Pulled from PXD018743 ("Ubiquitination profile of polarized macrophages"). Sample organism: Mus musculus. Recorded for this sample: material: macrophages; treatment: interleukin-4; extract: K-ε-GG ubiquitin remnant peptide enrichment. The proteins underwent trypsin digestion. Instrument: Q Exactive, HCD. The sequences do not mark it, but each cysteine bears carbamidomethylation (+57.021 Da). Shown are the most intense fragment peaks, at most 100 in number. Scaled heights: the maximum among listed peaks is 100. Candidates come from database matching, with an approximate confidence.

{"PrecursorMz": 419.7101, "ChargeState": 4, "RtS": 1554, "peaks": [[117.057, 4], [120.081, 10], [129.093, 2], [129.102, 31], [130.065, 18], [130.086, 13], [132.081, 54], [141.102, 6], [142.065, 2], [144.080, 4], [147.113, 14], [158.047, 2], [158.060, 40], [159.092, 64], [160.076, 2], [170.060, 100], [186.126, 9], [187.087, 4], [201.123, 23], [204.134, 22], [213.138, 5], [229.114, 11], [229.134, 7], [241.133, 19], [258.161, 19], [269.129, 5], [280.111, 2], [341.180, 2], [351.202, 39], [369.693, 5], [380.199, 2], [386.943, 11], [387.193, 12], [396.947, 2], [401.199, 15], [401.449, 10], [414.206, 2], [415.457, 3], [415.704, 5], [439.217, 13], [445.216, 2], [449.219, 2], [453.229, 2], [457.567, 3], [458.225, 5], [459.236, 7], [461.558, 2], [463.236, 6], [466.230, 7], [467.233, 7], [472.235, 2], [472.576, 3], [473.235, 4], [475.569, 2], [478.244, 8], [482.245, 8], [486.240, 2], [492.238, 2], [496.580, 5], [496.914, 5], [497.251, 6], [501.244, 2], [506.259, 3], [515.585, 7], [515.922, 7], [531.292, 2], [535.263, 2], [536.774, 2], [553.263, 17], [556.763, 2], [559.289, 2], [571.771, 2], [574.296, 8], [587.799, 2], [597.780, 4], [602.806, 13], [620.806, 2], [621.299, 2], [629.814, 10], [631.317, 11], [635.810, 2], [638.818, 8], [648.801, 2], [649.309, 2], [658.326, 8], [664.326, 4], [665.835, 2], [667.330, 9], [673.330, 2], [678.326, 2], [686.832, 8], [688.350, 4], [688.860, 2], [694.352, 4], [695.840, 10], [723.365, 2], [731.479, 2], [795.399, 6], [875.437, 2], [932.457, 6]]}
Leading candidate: WVESK(gg)HK(gg)SDFGK (prob. 90%)
Modified residues: a diglycine remnant of ubiquitin on K5 and a diglycine remnant of ubiquitin on K7
Chemical formula: C74H110N22O23
Calculated monoisotopic mass: 1674.8114 Da
Mass error: -0.1 ppm
Explained intensity: 34%
Backbone bonds with an ion: 11 of 11
Protein match: Calreticulin (Calr, P14211)
Residues: 37-48
Species: Mus musculus
Order not fixed by the main ion series: none
Fragment assignments: 120.081 -> imm. F, 129.102 -> y1-H2O, 130.086 -> y1-NH3, 147.113 -> y1, 159.092 -> imm. W, 204.134 -> y2, 258.161 -> a2, 351.202 -> y3, 415.457 -> parent-NH3^4, 415.704 -> parent-NH3^4 M+1, 466.230 -> y4, 467.233 -> int. SK(gg)H, 497.251 -> y11^3, 553.263 -> y5, 587.799 -> y8^2, 631.317 -> y9^2, 686.832 -> y10-H2O^2, 695.840 -> y10^2, 795.399 -> y6, 932.457 -> y7